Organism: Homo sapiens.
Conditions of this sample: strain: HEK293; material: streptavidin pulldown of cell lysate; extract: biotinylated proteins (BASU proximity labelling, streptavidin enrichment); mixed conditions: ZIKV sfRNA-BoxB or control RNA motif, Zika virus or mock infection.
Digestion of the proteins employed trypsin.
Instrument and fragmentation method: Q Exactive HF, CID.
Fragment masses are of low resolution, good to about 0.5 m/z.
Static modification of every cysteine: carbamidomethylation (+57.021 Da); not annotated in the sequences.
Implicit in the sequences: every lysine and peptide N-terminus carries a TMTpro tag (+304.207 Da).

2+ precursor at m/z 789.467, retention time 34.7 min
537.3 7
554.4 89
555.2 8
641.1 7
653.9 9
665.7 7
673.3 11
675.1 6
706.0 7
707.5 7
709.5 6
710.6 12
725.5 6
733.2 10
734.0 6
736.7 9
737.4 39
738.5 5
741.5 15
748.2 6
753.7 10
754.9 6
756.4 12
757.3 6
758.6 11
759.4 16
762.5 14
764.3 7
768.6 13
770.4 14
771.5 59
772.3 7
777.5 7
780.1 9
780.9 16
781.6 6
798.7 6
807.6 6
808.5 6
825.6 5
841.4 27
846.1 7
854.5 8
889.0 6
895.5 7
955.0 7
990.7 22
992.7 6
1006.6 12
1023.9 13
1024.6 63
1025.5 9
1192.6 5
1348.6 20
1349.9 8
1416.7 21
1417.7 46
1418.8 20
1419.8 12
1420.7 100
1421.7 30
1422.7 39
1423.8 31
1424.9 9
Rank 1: KASEPAGGPR - confident
Mods: only the fixed ones
Theoretical neutral mass: 1576.9182 Da
Intensity explained: 29%
Source protein: Ataxin-2-like protein (ATXN2L, Q8WWM7)
Position in protein: 166-175
Organism: Homo sapiens
Order not shown by the fragments: P5-G8, P9-R10
Assigned peaks: {"554.4": "y6", "770.4": "y8", "841.4": "y9", "737.4": "b1", "808.5": "b2", "895.5": "b3", "1024.6": "b4", "653.9": "b8++", "537.3": "y6-NH3", "1006.6": "b4-H2O", "709.5": "a1", "555.2": "y6 isotope", "738.5": "b1 isotope", "1025.5": "b4 isotope"}